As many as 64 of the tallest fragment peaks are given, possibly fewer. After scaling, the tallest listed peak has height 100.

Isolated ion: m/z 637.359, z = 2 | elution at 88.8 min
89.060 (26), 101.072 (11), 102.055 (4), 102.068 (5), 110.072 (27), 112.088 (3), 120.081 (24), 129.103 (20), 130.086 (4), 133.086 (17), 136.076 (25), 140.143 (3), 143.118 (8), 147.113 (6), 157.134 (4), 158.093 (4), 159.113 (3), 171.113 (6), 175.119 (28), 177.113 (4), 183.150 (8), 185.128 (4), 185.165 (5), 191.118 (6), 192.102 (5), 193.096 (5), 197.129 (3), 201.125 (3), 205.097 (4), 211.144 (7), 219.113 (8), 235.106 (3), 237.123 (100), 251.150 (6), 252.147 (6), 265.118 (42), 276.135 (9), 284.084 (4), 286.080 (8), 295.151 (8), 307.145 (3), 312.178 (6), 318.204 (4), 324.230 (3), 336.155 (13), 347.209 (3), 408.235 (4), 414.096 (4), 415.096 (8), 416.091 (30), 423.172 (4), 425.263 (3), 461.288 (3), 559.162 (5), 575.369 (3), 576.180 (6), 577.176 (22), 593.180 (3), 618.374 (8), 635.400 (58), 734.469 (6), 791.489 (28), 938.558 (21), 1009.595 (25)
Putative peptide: TYAFGVPLLHR
Reliability: high
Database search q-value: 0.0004 | Measured neutral mass: 1272.703 Da | Stretches of unproven order: T1-Y2, P7-L8
Peak annotations: 110.072: Imm-H, 112.088: Imm-R-NH3, 120.081: Imm-F, 136.076: Imm-Y, 158.093: y_1-NH3, 175.119: y_1, 183.150: internal PL-CO, 191.118: internal AF-CO, 197.129: internal VP, 205.097: internal FG, 211.144: internal PL, 219.113: internal AF, 235.106: internal YA, 237.123: a_2, 251.150: internal LH, 265.118: b_2, 276.135: internal AFG, 295.151: y_2-NH3, 312.178: y_2, 318.204: y_5++, 324.230: internal PLL, 336.155: b_3, 408.235: y_3-NH3, 425.263: y_3, 461.288: internal PLLH, 618.374: y_5-NH3, 635.400: y_5, 734.469: y_6, 791.489: y_7, 938.558: y_8, 1009.595: y_9

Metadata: Species sampled: Mycolicibacterium smegmatis MC2 155. Interactome of the ClpC1 unfoldase in Mycolicibacterium smegmatis was profiled by co-immunoprecipitation of FLAG-tagged ClpC1 constructs and LC-MS/MS. Constructs were wild type, a Walker B trap mutant, the N-terminal domain only and the core without the N-terminal domain, with an empty-vector control, in biological triplicates. Sample details: strain: MC2155; treatment: anti-FLAG co-immunoprecipitation. Protease for the digest: trypsin. The measurements were made on Q Exactive.